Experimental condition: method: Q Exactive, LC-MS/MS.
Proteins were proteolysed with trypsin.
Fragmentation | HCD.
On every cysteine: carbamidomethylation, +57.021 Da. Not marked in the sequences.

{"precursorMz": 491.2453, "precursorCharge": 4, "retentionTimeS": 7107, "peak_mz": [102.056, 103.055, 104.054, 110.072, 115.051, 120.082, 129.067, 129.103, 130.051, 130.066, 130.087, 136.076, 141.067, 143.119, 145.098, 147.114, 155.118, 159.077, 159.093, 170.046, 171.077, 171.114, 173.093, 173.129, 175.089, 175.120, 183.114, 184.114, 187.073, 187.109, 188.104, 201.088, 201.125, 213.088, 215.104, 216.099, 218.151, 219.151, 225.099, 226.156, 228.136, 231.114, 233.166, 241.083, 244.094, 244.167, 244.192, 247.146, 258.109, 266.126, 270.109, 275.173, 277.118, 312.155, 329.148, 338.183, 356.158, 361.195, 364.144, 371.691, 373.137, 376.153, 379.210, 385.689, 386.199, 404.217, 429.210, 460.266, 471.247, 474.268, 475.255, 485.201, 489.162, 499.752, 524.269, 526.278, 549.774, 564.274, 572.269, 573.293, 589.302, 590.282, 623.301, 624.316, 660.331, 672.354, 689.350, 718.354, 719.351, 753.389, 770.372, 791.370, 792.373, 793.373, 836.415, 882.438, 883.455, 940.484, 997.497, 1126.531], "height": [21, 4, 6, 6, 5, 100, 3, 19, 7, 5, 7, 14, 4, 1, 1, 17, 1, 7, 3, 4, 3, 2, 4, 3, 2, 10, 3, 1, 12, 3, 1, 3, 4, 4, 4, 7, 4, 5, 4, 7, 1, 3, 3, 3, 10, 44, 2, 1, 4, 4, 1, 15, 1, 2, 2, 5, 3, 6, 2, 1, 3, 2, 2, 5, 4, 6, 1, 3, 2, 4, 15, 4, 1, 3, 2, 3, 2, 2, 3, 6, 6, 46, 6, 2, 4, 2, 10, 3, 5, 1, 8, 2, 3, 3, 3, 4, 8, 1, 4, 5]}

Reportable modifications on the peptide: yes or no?
Yes, this peptide carries oxidation on M1.

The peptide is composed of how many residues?
The peptide is 18 residues long.

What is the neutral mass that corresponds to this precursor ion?
A neutral mass of 1960.952 Da follows from (m/z − 1.00728) × 4.

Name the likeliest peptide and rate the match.
* M[Oxidation]PHQLFIGGEFVDAEGAK	near certain, 99%

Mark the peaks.
147.11 [y1], 218.15 [y2], 275.17 [y3], 404.22 [y4], 475.26 [y5], 590.28 [y6], 689.35 [y7], 836.42 [y8], 573.29 [y16^3], 623.30 [b5], 312.16 [b5^2], 770.37 [b6], 385.69 [b6^2], 883.46 [b7], 940.48 [b8], 997.50 [b9], 1126.53 [b10], 129.10 [y1-H2O], 130.09 [y1-NH3], 201.13 [y2-NH3], 572.27 [y6-H2O], 718.35 [y14-NH3^2], 364.14 [b3-H2O], 115.05 [int GG], 129.07 [int GA], 143.12 [int IG-CO], 159.08 [int GE-CO], 171.11 [int IG], 173.09 [int AE-CO], 187.07 [int GE], 187.11 [int VD-CO], 201.09 [int AE], 215.10 [int VD], 219.15 [int FV-CO], 228.14 [int IGG], 244.09 [int GGE], 247.15 [int FV], 258.11 [int AEG], 266.13 [int HQ], 277.12 [int EF], 329.15 [int AEGA], 373.14 [int DAEG], 379.21 [int HQL], 526.28 [int HQLF], 102.06 [Imm-E], 104.05 [Imm-M], 110.07 [Imm-H], 120.08 [Imm-F]

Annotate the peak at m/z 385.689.
m/z 385.689 is labelled b6^2, which refers to the first 6 residues (MPHQLF), charge 2+.